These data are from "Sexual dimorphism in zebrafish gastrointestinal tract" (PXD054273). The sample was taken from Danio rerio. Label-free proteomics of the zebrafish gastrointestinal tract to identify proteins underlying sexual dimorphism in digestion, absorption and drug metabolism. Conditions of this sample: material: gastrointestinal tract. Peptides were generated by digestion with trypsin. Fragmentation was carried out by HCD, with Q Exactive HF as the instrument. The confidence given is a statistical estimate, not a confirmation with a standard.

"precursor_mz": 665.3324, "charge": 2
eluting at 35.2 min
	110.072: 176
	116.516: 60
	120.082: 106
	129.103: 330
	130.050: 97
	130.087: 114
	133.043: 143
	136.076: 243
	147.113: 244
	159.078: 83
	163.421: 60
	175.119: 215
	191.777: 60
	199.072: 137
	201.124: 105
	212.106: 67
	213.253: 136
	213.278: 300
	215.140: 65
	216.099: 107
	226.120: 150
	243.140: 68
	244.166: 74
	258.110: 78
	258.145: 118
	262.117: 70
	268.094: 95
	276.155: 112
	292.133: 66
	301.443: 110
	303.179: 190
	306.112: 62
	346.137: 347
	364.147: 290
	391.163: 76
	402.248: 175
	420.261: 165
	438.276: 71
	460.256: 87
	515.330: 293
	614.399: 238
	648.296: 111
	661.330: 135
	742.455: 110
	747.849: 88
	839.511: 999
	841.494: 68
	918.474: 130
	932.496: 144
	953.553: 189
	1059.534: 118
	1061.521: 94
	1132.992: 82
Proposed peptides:
1. [Acetyl]-SSC[Carbamidomethyl]NPQVLVQR, probability 0.99
Mods: acetylation on the N-terminus and carbamidomethylation on C3; Chemical formula: C54H92N18O19S; Mass error: -0.3 ppm; Cleavages seen: 9 of 10; Protein: Cytidine deaminase (cdaa, A0A8M1P5S0); Measured neutral mass: 1328.650 Da
Peak identities: 130.050 b1 | 133.043 Imm-C(cam) | 175.119 y1 | 199.072 b2-H2O | 303.179 y2 | 402.248 y3 | 420.261 y7^2 | 515.330 y4 | 614.399 y5 | 742.455 y6 | 839.511 y7 | 953.553 y8